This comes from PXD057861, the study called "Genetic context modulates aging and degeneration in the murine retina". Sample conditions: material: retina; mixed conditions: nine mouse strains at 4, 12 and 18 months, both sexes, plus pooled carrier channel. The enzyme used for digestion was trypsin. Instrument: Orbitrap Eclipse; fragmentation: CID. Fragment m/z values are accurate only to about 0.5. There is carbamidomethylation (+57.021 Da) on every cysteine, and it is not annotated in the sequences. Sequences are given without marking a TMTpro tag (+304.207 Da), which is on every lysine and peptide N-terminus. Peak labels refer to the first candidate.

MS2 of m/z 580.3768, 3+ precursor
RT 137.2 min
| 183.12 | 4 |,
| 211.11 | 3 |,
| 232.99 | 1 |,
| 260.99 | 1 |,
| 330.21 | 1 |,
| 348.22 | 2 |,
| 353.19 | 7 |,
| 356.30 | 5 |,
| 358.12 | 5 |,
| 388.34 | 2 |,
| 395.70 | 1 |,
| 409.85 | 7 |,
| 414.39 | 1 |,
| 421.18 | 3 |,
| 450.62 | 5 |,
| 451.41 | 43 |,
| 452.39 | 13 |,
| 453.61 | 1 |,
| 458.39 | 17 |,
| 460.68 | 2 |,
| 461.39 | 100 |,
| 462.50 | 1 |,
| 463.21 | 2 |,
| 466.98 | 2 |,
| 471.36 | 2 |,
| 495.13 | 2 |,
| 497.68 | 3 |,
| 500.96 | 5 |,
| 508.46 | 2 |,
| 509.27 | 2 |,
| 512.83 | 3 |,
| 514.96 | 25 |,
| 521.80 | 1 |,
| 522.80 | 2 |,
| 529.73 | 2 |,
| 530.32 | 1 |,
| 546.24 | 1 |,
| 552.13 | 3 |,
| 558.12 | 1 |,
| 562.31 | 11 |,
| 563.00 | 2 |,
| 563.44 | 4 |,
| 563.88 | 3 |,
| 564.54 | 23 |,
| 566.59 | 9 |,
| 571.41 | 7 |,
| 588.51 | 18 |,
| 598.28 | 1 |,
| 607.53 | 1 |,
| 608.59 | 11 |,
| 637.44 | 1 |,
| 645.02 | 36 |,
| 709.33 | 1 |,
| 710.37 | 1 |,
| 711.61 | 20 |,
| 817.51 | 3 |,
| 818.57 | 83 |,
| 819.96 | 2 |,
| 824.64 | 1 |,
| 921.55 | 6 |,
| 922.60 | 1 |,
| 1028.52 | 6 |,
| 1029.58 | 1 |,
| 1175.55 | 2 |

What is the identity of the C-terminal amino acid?
Lysine, symbol K.

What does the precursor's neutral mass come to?
(m/z − 1.00728) × 3 = 1738.109 Da.

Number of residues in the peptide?
A total of 10 residues.

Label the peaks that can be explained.
y1 +K (451.41), y2 +I (564.54), y3 +F (711.61), y3++ (356.30), y5 +PI (921.55), y5++ (461.39), y7++ +PI (566.59), b3 +FGV (608.59), b5 +PI (818.57), b5++ (409.85), b6++ +P (458.39), b7++ +I (514.96), b8++ +F (588.51), y5 M+1 (922.60)

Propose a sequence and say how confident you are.
  FGVPIPIFIK, 0.99

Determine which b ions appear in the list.
b3, b5, b6, b7 and b8.

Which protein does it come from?
Protein turtle homolog B (Igsf9b, E9PZ19), residues 65 to 74.

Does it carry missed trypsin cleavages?
Missed cleavages: none.